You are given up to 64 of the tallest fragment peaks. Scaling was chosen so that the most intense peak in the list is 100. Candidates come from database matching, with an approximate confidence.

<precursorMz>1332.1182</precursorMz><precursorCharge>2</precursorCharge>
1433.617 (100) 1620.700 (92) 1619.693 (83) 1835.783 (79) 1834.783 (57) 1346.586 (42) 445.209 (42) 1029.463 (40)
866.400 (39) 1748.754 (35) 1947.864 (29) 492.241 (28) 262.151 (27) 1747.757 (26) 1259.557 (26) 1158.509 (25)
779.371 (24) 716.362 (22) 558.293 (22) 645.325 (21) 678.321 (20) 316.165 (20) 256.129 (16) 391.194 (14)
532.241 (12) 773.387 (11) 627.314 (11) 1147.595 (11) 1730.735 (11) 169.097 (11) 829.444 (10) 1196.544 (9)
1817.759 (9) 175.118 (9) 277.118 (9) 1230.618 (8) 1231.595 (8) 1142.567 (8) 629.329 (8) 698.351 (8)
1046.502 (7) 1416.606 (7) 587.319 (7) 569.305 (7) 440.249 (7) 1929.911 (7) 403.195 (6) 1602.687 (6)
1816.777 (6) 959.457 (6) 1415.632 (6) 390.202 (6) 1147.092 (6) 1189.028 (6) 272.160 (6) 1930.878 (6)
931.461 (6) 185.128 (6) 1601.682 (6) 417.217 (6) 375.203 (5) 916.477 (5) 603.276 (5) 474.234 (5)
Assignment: ALSPAFELSQWSSTEYSTWTESR [99%]
PTMs: none; Precursor mass error: +1.2 ppm; Share of listed intensity explained: 88%; Protein: Nicastrin (NCSTN, Q92542); Protein positions: 630-652; Observed mass: 2662.222 Da; Order taken from the database: A1-L2, P4-A5
Fragment ions: internal PA 169.097 | y1 175.118 | b2 185.128 | internal SPA 256.129 | y2 262.151 | b3 272.160 | internal FE 277.118 | internal PAF 316.165 | internal FEL 390.202 | y3 391.194 | internal SPAF 403.195 | b5 440.249 | internal PAFE 445.209 | y4-H2O 474.234 | y4 492.241 | internal PAFEL 558.293 | b6-H2O 569.305 | b6 587.319 | internal PAFELS 645.325 | y5 678.321 | b7-H2O 698.351 | b7 716.362 | y6 779.371 | b8 829.444 | y7 866.400 | b9 916.477 | y8 1029.463 | y9 1158.509 | y20++ 1196.544 | b11 1230.618 | y10 1259.557 | y11 1346.586 | y12 1433.617 | y13-H2O 1601.682 | y13-H2O isotope 1602.687 | y13 1619.693 | y13 isotope 1620.700 | y14-NH3 1730.735 | y14 1747.757 | y14 isotope 1748.754 | y15-H2O 1816.777 | y15-NH3 1817.759 | y15 1834.783 | y15 isotope 1835.783 | y16 1947.864

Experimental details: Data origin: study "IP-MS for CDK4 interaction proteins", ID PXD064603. The sample analysed here came from Homo sapiens. Sample details: strain: HEK-293T; material: cells; genotype: Flag empty vector; treatment: anti-Flag immunoprecipitation; time: 48 h after transfection; extract: Flag M2-agarose pull-down, SDS-PAGE. Protein cleavage by trypsin. Acquisition: HCD on Orbitrap Fusion Lumos.